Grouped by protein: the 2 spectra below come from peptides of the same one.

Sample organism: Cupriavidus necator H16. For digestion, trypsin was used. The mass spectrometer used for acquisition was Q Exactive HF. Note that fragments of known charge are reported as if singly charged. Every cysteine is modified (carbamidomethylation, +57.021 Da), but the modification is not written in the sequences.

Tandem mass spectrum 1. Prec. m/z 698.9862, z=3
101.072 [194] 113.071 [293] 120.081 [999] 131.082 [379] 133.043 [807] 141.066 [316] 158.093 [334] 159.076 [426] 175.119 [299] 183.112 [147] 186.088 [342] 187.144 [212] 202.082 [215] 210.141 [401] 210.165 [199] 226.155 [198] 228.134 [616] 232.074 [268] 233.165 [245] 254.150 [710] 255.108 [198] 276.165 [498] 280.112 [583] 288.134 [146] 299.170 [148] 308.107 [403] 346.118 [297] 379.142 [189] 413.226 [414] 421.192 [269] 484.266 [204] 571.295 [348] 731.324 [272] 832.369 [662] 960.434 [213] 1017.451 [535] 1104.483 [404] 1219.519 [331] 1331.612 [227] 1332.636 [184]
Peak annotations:
mz,ion
175.119,y1
276.165,y2
413.226,y3
484.266,y4
571.295,y5
731.324,y6
832.369,y7
960.434,y8
1017.451,y9
1104.483,y10
1331.612,y12
159.076,b2
158.093,y1-NH3
141.066,b2-H2O
254.150,b3-H2O
131.082,a2
186.088,NA internal
202.082,NS internal
228.134,IN internal
232.074,AC internal
280.112,CF-CO internal
299.170,INA internal
308.107,CF internal
346.118,NAC internal
379.142,ACF internal
421.192,CFL internal
101.072,immonium Q
120.081,immonium F
133.043,immonium C(cam)
ID: GTINACFLNSGQTCSAHTR - 0.99

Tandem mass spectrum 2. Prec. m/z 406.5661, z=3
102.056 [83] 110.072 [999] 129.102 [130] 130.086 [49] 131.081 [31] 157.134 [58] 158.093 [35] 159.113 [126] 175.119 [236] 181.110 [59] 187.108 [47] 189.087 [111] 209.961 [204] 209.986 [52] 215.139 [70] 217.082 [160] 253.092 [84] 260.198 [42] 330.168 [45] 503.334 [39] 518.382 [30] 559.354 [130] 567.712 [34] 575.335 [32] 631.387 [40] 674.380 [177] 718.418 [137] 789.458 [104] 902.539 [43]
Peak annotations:
mz,ion
175.119,y1
503.334,y4
631.387,y5
718.418,y6
789.458,y7
902.539,y8
187.108,b2
158.093,y1-NH3
159.113,a2
330.168,SEL internal
102.056,immonium E
ID: VSELASQTVKR - 0.99

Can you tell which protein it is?
Aldehyde dehydrogenase family protein (H16_A1919, Q0KAF1).

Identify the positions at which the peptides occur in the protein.
VSELASQTVKR (231-241), GTINACFLNSGQTCSAHTR (266-284).

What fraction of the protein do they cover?
The covered part amounts to 30 of 477 residues (6%).